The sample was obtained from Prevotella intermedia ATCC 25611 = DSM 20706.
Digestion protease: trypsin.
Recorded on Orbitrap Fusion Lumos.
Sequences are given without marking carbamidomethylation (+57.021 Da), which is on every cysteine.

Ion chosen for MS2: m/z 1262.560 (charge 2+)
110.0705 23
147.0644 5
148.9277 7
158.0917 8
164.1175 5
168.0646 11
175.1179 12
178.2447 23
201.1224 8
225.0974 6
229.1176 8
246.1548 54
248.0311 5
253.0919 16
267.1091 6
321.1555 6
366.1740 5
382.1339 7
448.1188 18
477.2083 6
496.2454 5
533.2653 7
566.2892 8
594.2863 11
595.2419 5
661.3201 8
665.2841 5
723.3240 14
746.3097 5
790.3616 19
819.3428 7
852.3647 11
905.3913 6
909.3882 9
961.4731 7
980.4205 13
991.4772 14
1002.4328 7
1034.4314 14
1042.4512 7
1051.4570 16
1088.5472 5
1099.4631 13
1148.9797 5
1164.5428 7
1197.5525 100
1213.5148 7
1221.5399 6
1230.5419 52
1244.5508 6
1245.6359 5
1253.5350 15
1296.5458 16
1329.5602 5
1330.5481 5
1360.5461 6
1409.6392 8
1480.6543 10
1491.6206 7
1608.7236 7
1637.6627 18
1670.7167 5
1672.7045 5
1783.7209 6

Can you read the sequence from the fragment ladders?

At charge 2+, a precursor m/z of 1262.560 gives a neutral mass of 2523.105 Da.

y ions read from the C-terminal end; the starting point is water plus a proton (19.018):
y1 175.1179: +156.1001 = R
y2 246.1548: +71.0369 = A
y? 533.2653: +287.1105 = a mass that would fit T + W
y? 661.3201: +128.0548 = Q
y? 790.3616: +129.0415 = E
y? 905.3913: +115.0297 = D
y? 1042.4512: +137.0599 = H
y? 1099.4631: +57.0119 = G
y? 1213.5148: +114.0517 = N
y? 1360.5461: +147.0313 = M(+15.99)
MH+ minus the last y ion: 1163.57 = a gap that this step does not resolve

In the b series, reading runs from the N-terminus and begins at a proton (1.007):
b2 229.1176: +228.1103 = a mass that would fit D + L/I, or E + V, or M + P
b? 594.2863: +365.1687 = a gap that this step does not resolve
b? 723.3240: +129.0377 = E
b? 852.3647: +129.0407 = E
b? 909.3882: +57.0235 = G
b? 980.4205: +71.0323 = A
b? 1051.4570: +71.0365 = A
b? 1164.5428: +113.0858 = L/I

Partial sequence: <228.1103><365.1687>EEGAALM(ox)NGHDEQ<287.1105>AR. Leu and Ile weigh the same, so both are written L.

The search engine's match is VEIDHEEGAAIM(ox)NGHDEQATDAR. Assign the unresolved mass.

VE weighs 228.111, for the gap of 228.1103.
IDH weighs 365.170, for the gap of 365.1687.
ATD weighs 287.112, for the gap of 287.1105.
The peptide's calculated mass is 2523.093 Da.

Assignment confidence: confident
What each peak is:
110.0705,immonium H
158.0917,y1-NH3
175.1179,y1
201.1224,a2
229.1176,b2
246.1548,y2
366.1740,IDH internal
382.1339,DHE internal
533.2653,y5
566.2892,a5
594.2863,b5
661.3201,y6
723.3240,b6
790.3616,y7
852.3647,b7
905.3913,y8
909.3882,b8
980.4205,b9
1002.4328,y19-CH4SO(2+)
1034.4314,y19(2+)
1042.4512,y9
1051.4570,b10
1099.4631,y10
1164.5428,b11
1213.5148,y11
1230.5419,precursor-CH4SO(2+)
1253.5350,precursor-H2O(2+)
1296.5458,y12-CH4SO
1360.5461,y12
1608.7236,y16-CH4SO
1670.7167,b16-CH4SO
1672.7045,y16
1783.7209,y17-H2O